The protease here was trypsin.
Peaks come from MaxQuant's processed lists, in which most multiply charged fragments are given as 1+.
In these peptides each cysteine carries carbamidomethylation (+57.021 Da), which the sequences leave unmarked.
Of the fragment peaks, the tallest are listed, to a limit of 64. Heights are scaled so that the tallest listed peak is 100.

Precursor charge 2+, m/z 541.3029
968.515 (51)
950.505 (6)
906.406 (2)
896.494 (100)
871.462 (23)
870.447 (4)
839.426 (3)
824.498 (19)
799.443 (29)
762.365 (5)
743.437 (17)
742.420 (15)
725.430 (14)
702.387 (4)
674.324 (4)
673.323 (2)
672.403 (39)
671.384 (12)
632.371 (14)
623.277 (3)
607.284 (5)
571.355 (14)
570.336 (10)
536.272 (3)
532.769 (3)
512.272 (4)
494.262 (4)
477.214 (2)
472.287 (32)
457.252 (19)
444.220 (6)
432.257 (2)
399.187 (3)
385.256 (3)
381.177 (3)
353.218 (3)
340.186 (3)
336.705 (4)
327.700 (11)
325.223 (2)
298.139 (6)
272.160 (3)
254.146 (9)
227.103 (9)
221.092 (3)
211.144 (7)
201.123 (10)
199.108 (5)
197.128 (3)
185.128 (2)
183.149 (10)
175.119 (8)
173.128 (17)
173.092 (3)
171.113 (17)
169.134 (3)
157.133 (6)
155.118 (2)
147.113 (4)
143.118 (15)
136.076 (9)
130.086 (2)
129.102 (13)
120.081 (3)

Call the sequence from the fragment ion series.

Since the precursor at m/z 541.3029 has charge 2+, its neutral mass is 1080.591 Da.

y ladder as read from the C-terminus, with water plus a proton (19.018) as the base:
y1 175.119: +156.101 = R
y ion 457.252: +282.133 = a stretch of undetermined residues
y ion 570.336: +113.084 = L/I
y ion 671.384: +101.048 = T
y ion 742.420: +71.036 = A
y ion 871.462: +129.042 = E
y ion 968.515: +97.053 = P
Between the last y ion and the whole peptide (MH+): 113.08 = L/I

b series, N-terminal end first, starting from the mass of a proton (1.007):
b2 211.144: +210.137 = perhaps L/I + P (order unknown)
b3 340.186: +129.042 = E
b5 512.272: +172.086 = perhaps A + T (order unknown)

That gives LPEATL[282.133]R; these steps do not settle the rest. Any L could be I.

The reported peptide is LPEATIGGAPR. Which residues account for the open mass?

282.133: GGAP, 282.133 by calculation
Peptide mass: 1080.593 Da (calculated).

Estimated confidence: 99%
Labelled peaks: y1 at 175.119 | y5 at 457.252 | y6 at 570.336 | y7 at 671.384 | y8 at 742.420 | y9 at 871.462 | y10 at 968.515 | b2 at 211.144 | b3 at 340.186 | b5 at 512.272 | y10-H2O at 950.505 | b5-H2O at 494.262 | a2 at 183.149 | internal-TIG at 272.160 | internal-PEA at 298.139 | internal-PEAT at 399.187